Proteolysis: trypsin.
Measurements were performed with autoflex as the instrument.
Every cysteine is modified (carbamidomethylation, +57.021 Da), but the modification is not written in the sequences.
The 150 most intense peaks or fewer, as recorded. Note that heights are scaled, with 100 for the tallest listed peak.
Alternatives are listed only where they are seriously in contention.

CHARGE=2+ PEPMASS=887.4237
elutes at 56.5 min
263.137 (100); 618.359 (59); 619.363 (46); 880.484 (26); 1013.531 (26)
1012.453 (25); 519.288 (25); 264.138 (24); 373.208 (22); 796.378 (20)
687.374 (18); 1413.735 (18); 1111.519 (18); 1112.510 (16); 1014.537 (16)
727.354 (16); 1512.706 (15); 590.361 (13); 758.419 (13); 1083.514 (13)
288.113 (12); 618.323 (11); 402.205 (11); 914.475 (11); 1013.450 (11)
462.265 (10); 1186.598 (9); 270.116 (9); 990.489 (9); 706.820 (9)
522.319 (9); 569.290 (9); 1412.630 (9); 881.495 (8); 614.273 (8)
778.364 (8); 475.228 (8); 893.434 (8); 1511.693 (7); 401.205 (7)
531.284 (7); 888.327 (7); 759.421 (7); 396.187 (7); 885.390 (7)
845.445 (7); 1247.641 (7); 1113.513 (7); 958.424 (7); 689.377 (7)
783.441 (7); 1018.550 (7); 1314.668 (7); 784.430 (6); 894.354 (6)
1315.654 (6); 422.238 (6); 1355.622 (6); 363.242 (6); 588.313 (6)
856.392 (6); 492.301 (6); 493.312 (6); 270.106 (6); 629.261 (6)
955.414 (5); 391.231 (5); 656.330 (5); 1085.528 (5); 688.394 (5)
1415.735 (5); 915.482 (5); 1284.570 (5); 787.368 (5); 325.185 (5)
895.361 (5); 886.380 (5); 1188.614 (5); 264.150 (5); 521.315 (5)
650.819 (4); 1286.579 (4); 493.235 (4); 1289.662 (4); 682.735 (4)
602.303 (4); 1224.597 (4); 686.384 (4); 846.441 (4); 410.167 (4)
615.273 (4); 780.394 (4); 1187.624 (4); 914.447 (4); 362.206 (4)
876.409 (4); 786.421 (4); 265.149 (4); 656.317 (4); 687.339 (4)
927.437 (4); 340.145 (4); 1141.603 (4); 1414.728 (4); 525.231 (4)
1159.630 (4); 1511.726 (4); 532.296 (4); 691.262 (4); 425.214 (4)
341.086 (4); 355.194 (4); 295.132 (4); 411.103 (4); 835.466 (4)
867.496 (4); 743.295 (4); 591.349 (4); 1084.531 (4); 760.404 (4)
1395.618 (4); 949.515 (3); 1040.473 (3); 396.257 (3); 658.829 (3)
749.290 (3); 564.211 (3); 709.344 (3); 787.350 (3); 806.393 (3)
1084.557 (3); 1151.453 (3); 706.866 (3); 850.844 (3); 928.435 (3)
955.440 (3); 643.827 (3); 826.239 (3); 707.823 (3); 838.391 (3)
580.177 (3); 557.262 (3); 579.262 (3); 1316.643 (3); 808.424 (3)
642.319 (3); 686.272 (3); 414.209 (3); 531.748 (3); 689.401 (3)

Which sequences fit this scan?
- ATDIPASAS[Phospho]PPPVAGVPF	secure

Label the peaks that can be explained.
y(2) = 263.137 | y(3) = 362.206 | y(7) = 686.384 | y(8) = 783.441 | y(9) = 880.484 | b(3) = 288.113 | b(4) = 401.205 | b(6) = 569.290 | b(7) = 656.330 | b(8) = 727.354 | b(9) = 894.354 | b(13) = 1284.570 | b(14) = 1355.622 | b(15) = 1412.630 | b(16) = 1511.726 | y(10)-H3PO4 = 949.515 | b(3)-H2O = 270.106 | b(8)-H2O = 709.344 | b(9)-H3PO4 = 796.378 | b(10)-H3PO4 = 893.434 | b(11)-H3PO4 = 990.489 | b(13)-H3PO4 = 1186.598 | b(15)-H3PO4 = 1314.668 | b(16)-H3PO4 = 1413.735 | a(4) = 373.208 | int. PVAG = 325.185 | int. PPPV = 391.231 | int. PPVAG = 422.238 | int. PPPVAG = 519.288 | y(2) iso1 = 264.138 | y(9) iso1 = 881.495 | b(9) iso1 = 895.361 | b(16)-H3PO4 iso1 = 1414.728 | b(16)-H3PO4 iso2 = 1415.735